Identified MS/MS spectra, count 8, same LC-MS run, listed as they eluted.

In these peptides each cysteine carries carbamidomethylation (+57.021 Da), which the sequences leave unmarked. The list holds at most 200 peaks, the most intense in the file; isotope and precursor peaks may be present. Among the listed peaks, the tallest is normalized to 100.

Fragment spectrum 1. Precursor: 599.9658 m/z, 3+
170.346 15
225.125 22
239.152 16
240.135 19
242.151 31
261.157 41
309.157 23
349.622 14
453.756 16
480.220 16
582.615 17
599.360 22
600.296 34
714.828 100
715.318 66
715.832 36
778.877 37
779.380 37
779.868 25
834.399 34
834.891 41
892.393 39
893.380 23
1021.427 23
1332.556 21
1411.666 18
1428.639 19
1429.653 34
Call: IQKPPNVEDDQCINK
Match confidence: very likely
Measured neutral mass: 1796.876 Da
Peak identities: y2+ +NK = 261.16, y7+ = 892.39, y8+ +E = 1021.43, y12+ = 1428.64, y12++ = 714.83, y13++ +K = 778.88, b2+ +IQ = 242.15, b8++ = 453.76, y14-NH3++ = 834.40, b2-NH3+ = 225.13, internal-PPN = 309.16, y13++ isotope = 779.38

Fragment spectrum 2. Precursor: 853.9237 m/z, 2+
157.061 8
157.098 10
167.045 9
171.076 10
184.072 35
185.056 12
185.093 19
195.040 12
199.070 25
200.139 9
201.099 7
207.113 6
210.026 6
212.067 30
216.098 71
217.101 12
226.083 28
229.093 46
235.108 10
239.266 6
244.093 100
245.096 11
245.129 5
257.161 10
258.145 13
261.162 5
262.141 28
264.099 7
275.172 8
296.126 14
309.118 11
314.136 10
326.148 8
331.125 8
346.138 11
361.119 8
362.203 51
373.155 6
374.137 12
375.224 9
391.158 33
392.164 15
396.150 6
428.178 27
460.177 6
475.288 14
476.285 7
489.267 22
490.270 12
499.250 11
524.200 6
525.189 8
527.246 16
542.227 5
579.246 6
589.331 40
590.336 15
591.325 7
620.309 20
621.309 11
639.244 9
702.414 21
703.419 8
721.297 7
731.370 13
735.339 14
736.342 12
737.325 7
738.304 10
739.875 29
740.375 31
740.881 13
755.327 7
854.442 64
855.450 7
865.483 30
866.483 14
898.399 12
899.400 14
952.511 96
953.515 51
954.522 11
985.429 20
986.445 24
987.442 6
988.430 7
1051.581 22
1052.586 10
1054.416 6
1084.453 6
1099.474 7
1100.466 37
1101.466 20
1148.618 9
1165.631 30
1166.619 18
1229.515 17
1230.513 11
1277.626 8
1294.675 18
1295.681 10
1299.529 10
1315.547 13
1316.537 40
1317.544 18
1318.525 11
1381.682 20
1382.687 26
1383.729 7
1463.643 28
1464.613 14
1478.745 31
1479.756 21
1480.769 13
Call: NNPSENVSYINISQK
Match confidence: near certain
Measured neutral mass: 1705.833 Da
Peak identities: y2+ +QK = 275.17, y3+ +S = 362.20, y4+ +I = 475.29, y5+ +N = 589.33, y6+ +I = 702.41, y7+ +Y = 865.48, y8+ +S = 952.51, y9+ +V = 1051.58, y10+ +N = 1165.63, y11+ +E = 1294.68, y12+ +S = 1381.68, y13+ +P = 1478.75, y13++ = 739.88, b2+ +NN = 229.09, b3+ +P = 326.15, b5+ +SE = 542.23, b7+ +NV = 755.33, y2-H2O+ = 257.16, y2-NH3+ = 258.15, y10-NH3+ = 1148.62, y11-NH3+ = 1277.63, y13-NH3++ = 731.37, b2-NH3+ = 212.07, b3-NH3+ = 309.12, b4-NH3+ = 396.15, b5-H2O+ = 524.20, b5-NH3+ = 525.19, b6-NH3+ = 639.24, b7-H2O+ = 737.33, b7-NH3+ = 738.30, a2+ = 201.10, internal-PSE-H2O = 296.13, internal-PSE = 314.14, internal-SEN = 331.13, internal-NPSE = 428.18, internal-PSENV = 527.25, y5+ isotope = 590.34, y6+ isotope = 703.42, y13++ isotope = 740.38, y13++ 2nd isotope = 740.88, y7+ isotope = 866.48, y8+ isotope = 953.52, y8+ 2nd isotope = 954.52, y9+ isotope = 1052.59, y11+ isotope = 1295.68, y12+ isotope = 1382.69, y13+ isotope = 1479.76, y13+ 2nd isotope = 1480.77
Likely also present: NEFSENSYDMNIDK [z=2] - b2+ = 244.09, y2+ = 262.14, y3+ = 375.22, y4+ = 489.27, y5+ = 620.31, y6+ = 735.34, y7+ = 898.40, y8+ = 985.43, y9+ = 1099.47, y11+ = 1315.55

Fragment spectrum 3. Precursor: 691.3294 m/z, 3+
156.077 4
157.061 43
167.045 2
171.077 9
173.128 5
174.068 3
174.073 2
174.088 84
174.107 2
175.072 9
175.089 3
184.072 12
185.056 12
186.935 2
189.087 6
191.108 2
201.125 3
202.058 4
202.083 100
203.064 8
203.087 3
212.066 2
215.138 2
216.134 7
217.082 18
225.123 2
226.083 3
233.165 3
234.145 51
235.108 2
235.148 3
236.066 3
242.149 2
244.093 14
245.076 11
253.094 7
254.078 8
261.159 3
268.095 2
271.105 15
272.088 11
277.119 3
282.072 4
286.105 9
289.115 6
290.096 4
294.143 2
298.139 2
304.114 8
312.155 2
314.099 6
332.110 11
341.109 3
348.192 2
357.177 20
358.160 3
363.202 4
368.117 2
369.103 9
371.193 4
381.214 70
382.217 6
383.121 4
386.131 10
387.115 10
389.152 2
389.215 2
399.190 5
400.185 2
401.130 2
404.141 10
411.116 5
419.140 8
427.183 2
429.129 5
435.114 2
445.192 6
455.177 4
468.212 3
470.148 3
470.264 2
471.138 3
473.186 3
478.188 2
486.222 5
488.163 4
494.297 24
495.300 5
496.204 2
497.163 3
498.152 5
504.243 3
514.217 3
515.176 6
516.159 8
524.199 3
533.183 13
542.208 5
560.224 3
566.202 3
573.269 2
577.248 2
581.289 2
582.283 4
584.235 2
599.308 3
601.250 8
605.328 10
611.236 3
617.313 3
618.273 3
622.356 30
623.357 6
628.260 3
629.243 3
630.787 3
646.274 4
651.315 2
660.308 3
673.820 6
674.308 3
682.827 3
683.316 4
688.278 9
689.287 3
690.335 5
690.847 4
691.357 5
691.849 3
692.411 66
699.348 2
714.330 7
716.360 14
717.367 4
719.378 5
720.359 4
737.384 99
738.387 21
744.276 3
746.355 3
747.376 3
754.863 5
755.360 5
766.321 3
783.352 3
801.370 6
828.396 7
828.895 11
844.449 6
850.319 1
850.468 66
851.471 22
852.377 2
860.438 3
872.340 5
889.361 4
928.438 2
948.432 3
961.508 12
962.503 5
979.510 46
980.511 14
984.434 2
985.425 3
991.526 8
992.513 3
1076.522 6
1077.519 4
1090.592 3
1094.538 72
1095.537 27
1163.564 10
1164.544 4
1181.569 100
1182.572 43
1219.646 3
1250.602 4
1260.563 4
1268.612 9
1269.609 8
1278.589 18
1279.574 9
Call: TDSLFECEVFKPEQTNK
Match confidence: very likely
Measured neutral mass: 2070.966 Da
Peak identities: y2+ +NK = 261.16, y6+ = 716.36, y7+ +K = 844.45, y8+ +F = 991.53, y9+ +V = 1090.59, y10+ +E = 1219.65, y12++ +EC = 754.86, y13++ +F = 828.40, y15++ +SL = 928.44, b2+ +TD = 217.08, b3+ +S = 304.11, y12-NH3++ = 746.36, b3-H2O+ = 286.11, b4-H2O+ = 399.19, b13-NH3++ = 783.35, a2+ = 189.09, y6+ isotope = 717.37, y12++ isotope = 755.36, y13++ isotope = 828.90

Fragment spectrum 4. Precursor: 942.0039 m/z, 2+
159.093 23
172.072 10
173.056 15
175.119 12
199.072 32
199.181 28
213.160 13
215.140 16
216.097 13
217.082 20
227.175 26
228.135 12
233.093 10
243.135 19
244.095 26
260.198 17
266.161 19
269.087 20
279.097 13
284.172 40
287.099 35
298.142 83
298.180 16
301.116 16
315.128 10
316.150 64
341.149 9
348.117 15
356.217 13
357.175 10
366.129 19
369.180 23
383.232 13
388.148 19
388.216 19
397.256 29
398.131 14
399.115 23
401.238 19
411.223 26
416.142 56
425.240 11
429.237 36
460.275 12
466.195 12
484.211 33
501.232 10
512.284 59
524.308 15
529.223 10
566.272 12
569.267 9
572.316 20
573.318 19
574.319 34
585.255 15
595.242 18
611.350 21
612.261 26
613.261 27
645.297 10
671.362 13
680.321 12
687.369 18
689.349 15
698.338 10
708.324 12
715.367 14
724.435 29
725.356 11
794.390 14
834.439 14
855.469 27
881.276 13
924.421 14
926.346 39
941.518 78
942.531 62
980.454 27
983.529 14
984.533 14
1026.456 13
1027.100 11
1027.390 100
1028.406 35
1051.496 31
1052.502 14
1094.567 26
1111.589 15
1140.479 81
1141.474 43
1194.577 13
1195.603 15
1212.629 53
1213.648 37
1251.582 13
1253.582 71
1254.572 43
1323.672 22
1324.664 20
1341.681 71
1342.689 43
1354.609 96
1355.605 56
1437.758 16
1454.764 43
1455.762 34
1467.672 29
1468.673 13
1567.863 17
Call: ESVLLETQQMLVDIHK
Match confidence: near certain
Measured neutral mass: 1881.993 Da
Peak identities: y2+ +HK = 284.17, y3+ +I = 397.26, y4+ +D = 512.28, y5+ +V = 611.35, y6+ +L = 724.44, y7+ +M = 855.47, y8+ +Q = 983.53, y9+ +Q = 1111.59, y10+ +T = 1212.63, y11+ +E = 1341.68, y12+ +L = 1454.76, y13+ +L = 1567.86, b2+ +ES = 217.08, b3+ +V = 316.15, b4+ +L = 429.24, b6+ +LE = 671.36, y2-H2O+ = 266.16, y9-NH3+ = 1094.57, y10-NH3+ = 1195.60, y11-H2O+ = 1323.67, y12-NH3+ = 1437.76, b2-H2O+ = 199.07, b3-H2O+ = 298.14, b4-H2O+ = 411.22, b5-H2O+ = 524.31, a4+ = 401.24, internal-LLE = 356.22, y8+ isotope = 984.53, y11+ isotope = 1342.69, y12+ isotope = 1455.76

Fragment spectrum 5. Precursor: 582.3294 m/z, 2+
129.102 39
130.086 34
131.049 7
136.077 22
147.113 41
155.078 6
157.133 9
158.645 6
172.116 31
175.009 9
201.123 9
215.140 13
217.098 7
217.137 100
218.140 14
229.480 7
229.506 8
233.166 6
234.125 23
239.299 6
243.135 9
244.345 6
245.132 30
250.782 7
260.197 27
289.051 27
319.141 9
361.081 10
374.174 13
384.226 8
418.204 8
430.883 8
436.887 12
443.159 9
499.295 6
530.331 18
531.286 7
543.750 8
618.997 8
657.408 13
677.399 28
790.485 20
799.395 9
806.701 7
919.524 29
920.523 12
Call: MLEIFGNVIK
Match confidence: near certain
Measured neutral mass: 1162.644 Da
Peak identities: y1+ +K = 147.11, y2+ +I = 260.20, y5+ +GNV = 530.33, y6+ +F = 677.40, y7+ +I = 790.49, y8+ +E = 919.52, b2+ +ML = 245.13, b3+ +E = 374.17, y1-H2O+ = 129.10, y1-NH3+ = 130.09, a2+ = 217.14, internal-LE-CO = 215.14, internal-LE = 243.14, internal-FGN = 319.14, internal-GNVI = 384.23, a2+ isotope = 218.14, y8+ isotope = 920.52

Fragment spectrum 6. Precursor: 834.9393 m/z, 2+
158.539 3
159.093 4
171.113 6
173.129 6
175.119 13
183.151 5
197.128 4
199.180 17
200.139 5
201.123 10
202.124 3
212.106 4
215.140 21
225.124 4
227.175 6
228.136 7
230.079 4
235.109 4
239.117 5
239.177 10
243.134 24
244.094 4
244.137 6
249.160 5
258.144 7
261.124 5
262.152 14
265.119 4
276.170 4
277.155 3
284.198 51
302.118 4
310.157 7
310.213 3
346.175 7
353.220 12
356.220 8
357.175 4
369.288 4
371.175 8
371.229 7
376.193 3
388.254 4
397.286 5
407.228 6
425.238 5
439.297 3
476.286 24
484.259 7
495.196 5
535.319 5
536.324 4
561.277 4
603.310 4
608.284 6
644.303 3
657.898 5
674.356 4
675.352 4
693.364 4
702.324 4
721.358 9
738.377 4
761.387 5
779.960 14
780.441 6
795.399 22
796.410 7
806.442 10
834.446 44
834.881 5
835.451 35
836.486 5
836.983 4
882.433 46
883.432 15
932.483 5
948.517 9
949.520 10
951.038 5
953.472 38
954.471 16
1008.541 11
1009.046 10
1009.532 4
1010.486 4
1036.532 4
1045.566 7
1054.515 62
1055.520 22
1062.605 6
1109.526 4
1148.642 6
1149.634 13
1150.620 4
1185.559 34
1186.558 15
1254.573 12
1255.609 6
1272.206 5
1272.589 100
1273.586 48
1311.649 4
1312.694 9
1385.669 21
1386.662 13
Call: LGIISMTASGFDSLTR
Match confidence: near certain
Measured neutral mass: 1667.864 Da
Peak identities: y1+ +R = 175.12, y2+ +T = 276.17, y4+ +SL = 476.29, y6+ +FD = 738.38, y7+ +G = 795.40, y8+ +S = 882.43, y9+ +A = 953.47, y10+ +T = 1054.52, y11+ +M = 1185.56, y12+ +S = 1272.59, y13+ +I = 1385.67, b2+ +LG = 171.11, b3+ +I = 284.20, b4+ +I = 397.29, y6-NH3+ = 721.36, y12-H2O+ = 1254.57, a4+ = 369.29, internal-IS-CO = 173.13, internal-LT-H2O = 197.13, internal-II-CO = 199.18, internal-IS = 201.12, internal-LT = 215.14, internal-II = 227.18, internal-GIIS = 371.23, y7+ isotope = 796.41, y8+ isotope = 883.43, y9+ isotope = 954.47, y10+ isotope = 1055.52, y11+ isotope = 1186.56, y12+ isotope = 1273.59, y13+ isotope = 1386.66

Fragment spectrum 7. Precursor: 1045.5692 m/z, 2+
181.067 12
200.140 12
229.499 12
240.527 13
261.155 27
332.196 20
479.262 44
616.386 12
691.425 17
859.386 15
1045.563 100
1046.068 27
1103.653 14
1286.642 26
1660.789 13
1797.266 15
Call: MINEEELKDAIILVFANK
Match confidence: very likely
Measured neutral mass: 2089.124 Da
Peak identities: y2+ +NK = 261.16, y3+ +A = 332.20, y4+ +F = 479.26, y6+ +LV = 691.43, y10+ = 1103.65, y11++ +K = 616.39, b7+ = 859.39, b11+ = 1286.64

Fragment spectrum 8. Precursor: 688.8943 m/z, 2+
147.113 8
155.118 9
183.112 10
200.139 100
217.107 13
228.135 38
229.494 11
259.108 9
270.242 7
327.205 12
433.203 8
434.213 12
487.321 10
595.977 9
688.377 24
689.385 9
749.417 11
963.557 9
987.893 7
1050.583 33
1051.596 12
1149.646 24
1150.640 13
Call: NIVSTLFDNILK
Match confidence: near certain
Measured neutral mass: 1375.774 Da
Peak identities: y1+ +K = 147.11, y4+ +NIL = 487.32, y6+ +FD = 749.42, y8+ +TL = 963.56, y9+ +S = 1050.58, y10+ +V = 1149.65, b2+ +NI = 228.14, b3+ +V = 327.21, a2+ = 200.14, y9+ isotope = 1051.60, y10+ isotope = 1150.64

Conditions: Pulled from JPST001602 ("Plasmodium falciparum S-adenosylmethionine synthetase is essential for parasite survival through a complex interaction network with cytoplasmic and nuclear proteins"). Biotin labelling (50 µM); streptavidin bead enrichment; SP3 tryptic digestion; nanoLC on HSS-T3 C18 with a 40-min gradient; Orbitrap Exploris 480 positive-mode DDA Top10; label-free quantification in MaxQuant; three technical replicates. Sample details: organism: Plasmodium falciparum; strain: NF54; extract: streptavidin pull-down of biotinylated proteins; method: nanoLC-MS/MS Orbitrap Exploris 480 DDA positive mode. Digestion protease: trypsin. Fragmentation | HCD.